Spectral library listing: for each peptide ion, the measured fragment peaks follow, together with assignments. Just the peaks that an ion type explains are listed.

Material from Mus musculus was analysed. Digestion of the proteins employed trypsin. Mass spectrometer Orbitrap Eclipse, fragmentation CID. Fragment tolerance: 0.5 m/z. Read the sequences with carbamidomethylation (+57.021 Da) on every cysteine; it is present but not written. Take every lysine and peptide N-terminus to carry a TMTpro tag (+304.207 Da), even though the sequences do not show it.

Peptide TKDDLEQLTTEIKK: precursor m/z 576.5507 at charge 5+
BEGIN PEAKS
442.45 74.4% (y2^2)
451.50 32.3% (y1)
499.03 88.2% (y3^2)
534.97 25.5% (b4^2)
563.47 58.2% (y4^2)
591.64 28.9% (b5^2)
614.15 71.7% (y5^2)
656.16 38.3% (b6^2)
664.53 47.4% (y6^2)
720.16 100.0% (b7^2)
776.79 51.9% (b8^2)
827.04 13.5% (b9^2)
END PEAKS
ID confidence: 0.99

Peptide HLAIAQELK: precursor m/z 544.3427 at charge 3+
BEGIN PEAKS
313.87 9.8% (b3^2)
370.29 17.7% (b4^2)
405.87 11.5% (b5^2)
442.27 5.5% (b1)
451.50 100.0% (y1)
452.70 33.9% (y1 M+1)
469.99 33.3% (b6^2)
534.34 60.8% (b7^2)
564.59 34.2% (y2)
565.54 4.7% (y2 M+1)
590.93 94.5% (b8^2)
598.55 36.0% (a3)
626.56 8.9% (b3)
627.41 3.7% (b3 M+1)
693.53 18.9% (y3)
739.63 9.2% (b4)
810.67 12.2% (b5)
821.57 6.4% (y4)
892.80 6.1% (y5)
END PEAKS
ID confidence: 0.99

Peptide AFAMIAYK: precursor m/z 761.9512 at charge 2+
BEGIN PEAKS
348.45 17.4% (a1)
376.28 34.2% (b1)
451.41 38.4% (y1)
523.59 26.5% (b2)
594.35 50.8% (b3)
595.26 6.7% (b3 M+1)
614.62 69.5% (y2)
685.52 100.0% (y3)
753.07 20.4% (precursor-H2O^2)
798.55 53.6% (y4)
838.57 74.2% (b5)
839.37 8.7% (b5 M+1)
909.62 74.8% (b6)
929.69 42.9% (y5)
1000.72 41.7% (y6)
1044.64 7.4% (a7)
1072.69 37.3% (b7)
1147.78 68.4% (y7)
END PEAKS
ID confidence: 0.99

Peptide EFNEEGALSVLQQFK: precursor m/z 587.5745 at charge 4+
BEGIN PEAKS
363.77 7.0% (y3^2)
427.94 20.1% (y4^2)
451.61 100.0% (y1)
484.43 33.6% (y5^2)
505.88 62.2% (b6^2)
533.84 33.2% (y6^2)
541.45 69.5% (b7^2)
577.70 89.6% (y7^2)
598.22 49.6% (y2 or b8^2)
634.04 68.4% (y8^2)
641.46 21.9% (b9^2)
669.54 22.7% (y9^2)
682.06 54.7% (b10-H2O^2)
690.85 8.2% (b10^2)
695.45 14.9% (b3)
698.16 79.3% (y10^2)
726.67 13.2% (y3)
747.49 24.0% (b11^2)
762.74 12.6% (y11^2)
811.66 11.2% (b12^2)
824.44 15.7% (b4)
1081.68 13.9% (b7)
END PEAKS
ID confidence: 0.99

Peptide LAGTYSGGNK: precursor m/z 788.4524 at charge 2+
BEGIN PEAKS
390.53 14.9% (a1)
418.43 49.2% (b1)
451.43 15.6% (y1)
489.53 35.6% (b2)
546.44 12.2% (b3)
565.38 10.5% (y2)
622.53 10.0% (y3)
647.53 26.3% (b4)
679.44 26.0% (y4)
749.44 4.7% (y5-NH3)
766.46 58.6% (y5)
767.35 9.6% (y5 M+1)
779.74 77.8% (precursor-H2O^2)
810.53 17.6% (b5)
897.65 22.9% (b6)
929.56 30.6% (y6)
936.60 3.9% (b7-H2O)
954.70 4.1% (b7)
1030.70 15.5% (y7)
1087.73 64.4% (y8)
1125.67 23.2% (b9)
1126.68 6.8% (b9 M+1)
1141.66 4.8% (y9-NH3)
1158.67 100.0% (y9)
1159.71 10.4% (y9 M+1)
END PEAKS
ID confidence: 0.99